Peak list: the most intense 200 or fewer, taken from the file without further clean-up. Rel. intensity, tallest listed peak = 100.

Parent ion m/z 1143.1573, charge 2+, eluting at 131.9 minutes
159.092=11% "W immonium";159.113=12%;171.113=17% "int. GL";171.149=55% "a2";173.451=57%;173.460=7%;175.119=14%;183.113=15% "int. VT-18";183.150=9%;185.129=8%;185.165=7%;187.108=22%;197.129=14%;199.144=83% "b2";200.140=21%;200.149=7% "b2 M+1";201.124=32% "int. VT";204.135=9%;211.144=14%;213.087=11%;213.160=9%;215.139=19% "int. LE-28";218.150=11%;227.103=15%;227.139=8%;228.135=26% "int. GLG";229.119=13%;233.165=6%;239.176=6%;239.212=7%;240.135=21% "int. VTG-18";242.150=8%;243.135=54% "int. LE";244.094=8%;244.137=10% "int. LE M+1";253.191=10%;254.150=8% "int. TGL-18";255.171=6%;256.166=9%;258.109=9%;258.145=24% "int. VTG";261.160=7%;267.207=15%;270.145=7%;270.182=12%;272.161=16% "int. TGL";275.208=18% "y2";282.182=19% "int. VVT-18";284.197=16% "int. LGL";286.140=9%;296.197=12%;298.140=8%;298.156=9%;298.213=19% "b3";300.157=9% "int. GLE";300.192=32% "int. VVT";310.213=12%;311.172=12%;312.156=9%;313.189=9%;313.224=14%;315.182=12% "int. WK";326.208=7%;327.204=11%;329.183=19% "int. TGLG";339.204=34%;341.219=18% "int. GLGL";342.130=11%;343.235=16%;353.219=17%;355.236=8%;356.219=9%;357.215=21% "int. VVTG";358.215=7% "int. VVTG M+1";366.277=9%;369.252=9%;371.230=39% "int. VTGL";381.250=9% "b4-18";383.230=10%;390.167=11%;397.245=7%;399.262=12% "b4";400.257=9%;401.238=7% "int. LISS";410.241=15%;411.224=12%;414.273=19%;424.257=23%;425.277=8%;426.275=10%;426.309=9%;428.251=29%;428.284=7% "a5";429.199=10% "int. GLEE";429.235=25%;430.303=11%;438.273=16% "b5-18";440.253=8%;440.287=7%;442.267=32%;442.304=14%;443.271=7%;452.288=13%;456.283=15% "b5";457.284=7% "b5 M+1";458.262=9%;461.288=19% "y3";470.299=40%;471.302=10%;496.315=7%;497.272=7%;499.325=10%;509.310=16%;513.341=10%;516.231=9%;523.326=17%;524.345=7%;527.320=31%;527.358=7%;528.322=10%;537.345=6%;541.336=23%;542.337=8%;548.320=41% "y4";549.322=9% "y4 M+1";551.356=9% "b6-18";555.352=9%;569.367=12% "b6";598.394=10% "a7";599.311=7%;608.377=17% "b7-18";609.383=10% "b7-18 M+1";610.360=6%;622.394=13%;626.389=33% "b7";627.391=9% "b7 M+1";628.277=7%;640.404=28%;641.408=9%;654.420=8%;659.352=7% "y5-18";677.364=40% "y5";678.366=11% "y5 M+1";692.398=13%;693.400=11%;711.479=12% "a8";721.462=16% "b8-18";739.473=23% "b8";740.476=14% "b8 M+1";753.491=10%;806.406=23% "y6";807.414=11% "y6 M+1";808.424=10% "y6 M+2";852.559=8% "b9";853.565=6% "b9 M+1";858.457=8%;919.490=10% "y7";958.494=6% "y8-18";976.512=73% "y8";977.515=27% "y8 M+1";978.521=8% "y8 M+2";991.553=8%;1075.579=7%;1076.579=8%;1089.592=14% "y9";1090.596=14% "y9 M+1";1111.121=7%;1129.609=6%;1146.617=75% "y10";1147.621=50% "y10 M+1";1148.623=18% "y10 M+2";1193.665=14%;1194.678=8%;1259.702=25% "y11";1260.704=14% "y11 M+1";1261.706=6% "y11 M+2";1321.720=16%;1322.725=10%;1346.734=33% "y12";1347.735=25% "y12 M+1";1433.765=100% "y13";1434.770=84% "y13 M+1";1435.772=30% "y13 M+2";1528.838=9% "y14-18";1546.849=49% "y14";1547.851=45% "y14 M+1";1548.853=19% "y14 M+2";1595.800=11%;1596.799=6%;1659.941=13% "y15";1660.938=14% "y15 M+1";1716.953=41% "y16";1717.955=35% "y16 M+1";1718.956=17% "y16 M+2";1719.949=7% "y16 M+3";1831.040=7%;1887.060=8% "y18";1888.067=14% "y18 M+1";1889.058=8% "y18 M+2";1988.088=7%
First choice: VVVTGLGLISSLGIGLEESWKK
How sure: near certain
Modifications: none | Elemental formula: C105H177N25O31 | Calculated mass: 2284.3042 Da | Mass error: -1.8 ppm | Explained intensity: 59% | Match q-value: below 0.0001 | Species: Fusobacterium nucleatum | Precursor neutral mass: 2284.300 Da | Order not fixed by the main ion series: none

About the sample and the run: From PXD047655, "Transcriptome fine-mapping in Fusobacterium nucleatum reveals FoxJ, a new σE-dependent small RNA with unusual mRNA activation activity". Sample species: Fusobacterium nucleatum subsp. nucleatum ATCC 23726. The sample: strain: ATCC 23726; material: cells; genome: NZ_CP028109.1. Digestion protease: trypsin. Fragment spectra were generated by HCD and measured on Orbitrap Fusion.